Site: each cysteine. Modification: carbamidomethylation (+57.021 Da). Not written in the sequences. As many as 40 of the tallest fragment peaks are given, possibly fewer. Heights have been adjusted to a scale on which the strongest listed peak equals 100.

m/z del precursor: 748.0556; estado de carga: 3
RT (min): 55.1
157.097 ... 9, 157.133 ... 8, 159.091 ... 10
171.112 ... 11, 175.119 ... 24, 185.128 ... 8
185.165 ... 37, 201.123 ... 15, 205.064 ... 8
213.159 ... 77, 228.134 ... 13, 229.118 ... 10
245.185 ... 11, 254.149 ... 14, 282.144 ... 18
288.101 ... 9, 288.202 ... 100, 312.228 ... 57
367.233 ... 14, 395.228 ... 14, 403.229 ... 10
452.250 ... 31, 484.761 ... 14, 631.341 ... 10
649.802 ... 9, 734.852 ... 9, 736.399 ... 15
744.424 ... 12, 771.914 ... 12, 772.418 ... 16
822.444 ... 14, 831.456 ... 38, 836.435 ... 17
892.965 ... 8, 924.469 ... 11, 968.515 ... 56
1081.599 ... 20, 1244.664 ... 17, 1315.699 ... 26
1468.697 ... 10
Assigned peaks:
- 157.097: internal GV
- 171.112: internal AV
- 175.119: y(1)
- 185.165: internal VL-CO
- 201.123: internal SL
- 205.064: internal GM[+15.9949]
- 213.159: internal VL
- 228.134: internal AGV
- 229.118: internal VE
- 254.149: a(3)
- 282.144: b(3)
- 288.202: y(2)
- 367.233: a(4)
- 395.228: b(4)
- 403.229: y(3)
- 452.250: b(5)
- 484.761: y(8)++
- 631.341: y(5)
- 736.399: y(13)++
- 744.424: y(6)
- 771.914: y(14)++
- 772.418: y(14)++ M+1
- 822.444: y(15)++
- 831.456: y(7)
- 924.469: y(17)++
- 968.515: y(8)
- 1081.599: y(9)
- 1244.664: y(10)
- 1315.699: y(11)
Putative peptide: [-17.0265]-QAVLGM[+15.9949]TAGVAYIHSLVEDLR, probability 99%
Molecular formula: C99H160N26O31S
Share of listed intensity explained: 81%
Source protein: Uncharacterized protein (COPRO5265_1216, B5Y9S5)
Protein positions: 83-103
Protein's organism: Coprothermobacter proteolyticus
Observed mass: 2241.145 Da
Order not fixed by the main ion series: Q1-V3, G9-V10, V17-E18

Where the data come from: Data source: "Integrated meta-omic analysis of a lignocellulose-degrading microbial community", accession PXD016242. Sample details: organism: SEM1b microbial consortium (Ruminiclostridium thermocellum, Coprothermobacter proteolyticus, Methanothermobacter thermautotrophicus and others); material: cells from culture; medium: spruce cellulose medium; time: 18 h. Digestion: trypsin. The measurements used Q Exactive as the mass spectrometer and HCD for fragmentation.